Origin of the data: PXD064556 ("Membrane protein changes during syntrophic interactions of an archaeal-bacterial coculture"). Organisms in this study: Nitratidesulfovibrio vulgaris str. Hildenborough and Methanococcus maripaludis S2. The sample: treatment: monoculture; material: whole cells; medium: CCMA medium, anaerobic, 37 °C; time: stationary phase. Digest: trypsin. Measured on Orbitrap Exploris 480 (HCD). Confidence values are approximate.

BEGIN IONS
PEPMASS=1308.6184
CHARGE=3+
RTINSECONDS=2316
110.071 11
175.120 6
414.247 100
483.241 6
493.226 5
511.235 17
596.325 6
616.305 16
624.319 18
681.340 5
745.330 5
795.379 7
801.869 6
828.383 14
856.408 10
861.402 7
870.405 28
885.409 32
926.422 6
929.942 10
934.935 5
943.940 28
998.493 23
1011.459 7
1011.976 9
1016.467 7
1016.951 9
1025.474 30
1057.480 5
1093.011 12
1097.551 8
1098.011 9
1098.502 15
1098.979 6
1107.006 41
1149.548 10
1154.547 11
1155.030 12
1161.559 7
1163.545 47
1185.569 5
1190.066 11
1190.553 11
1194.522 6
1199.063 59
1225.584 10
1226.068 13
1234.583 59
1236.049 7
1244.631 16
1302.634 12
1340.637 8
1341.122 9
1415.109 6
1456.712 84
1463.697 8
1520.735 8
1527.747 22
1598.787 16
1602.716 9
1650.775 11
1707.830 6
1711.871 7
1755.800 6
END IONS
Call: ELMHLGNMMHSHALHFYYLAAPDFVLGPDSDPAAR
P(correct): 98%
Alternative assignments: -
Formula: C177H259N47O49S3
Calculated monoisotopic mass: 3922.8382 Da
Precursor error: -1.2 ppm
Bond coverage: 24 of 34
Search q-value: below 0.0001
Source protein: F420-non-reducing hydrogenase subunit alpha (vhuA, Q6LWL5)
Residues: 93-127
Taxon: Methanococcus maripaludis
Measured neutral mass: 3922.833 Da
Explained peaks:
Imm-H 110.07
y1 175.12
y4 414.25
a4 483.24
b4-18 493.23
b4 511.24
a5 596.33
y6 616.31
b5 624.32
b6 681.34
b13^2 745.33
b7 795.38
b14^2 801.87
y8 828.38
b15-18^2 861.40
b15^2 870.41
y9 885.41
b8 926.42
b16-18^2 934.94
b16^2 943.94
y10 998.49
b17-18^2 1016.47
b17-17^2 1016.95
b17^2 1025.47
b9 1057.48
y11 1097.55
b18-18^2 1098.01
b18-17^2 1098.50
b18^2 1107.01
b19-18^2 1154.55
b19-17^2 1155.03
y21^2 1161.56
b19^2 1163.55
b20-18^2 1190.07
b20-17^2 1190.55
b10 1194.52
b20^2 1199.06
b21-18^2 1225.58
b21-17^2 1226.07
b21^2 1234.58
y12 1244.63
precursor-18^3 1302.63
b23^2 1340.64
y14 1456.71
b25^2 1463.70
y15 1527.75
y16 1598.79
b14 1602.72
y30^2 1650.78
y17 1711.87
b31^2 1755.80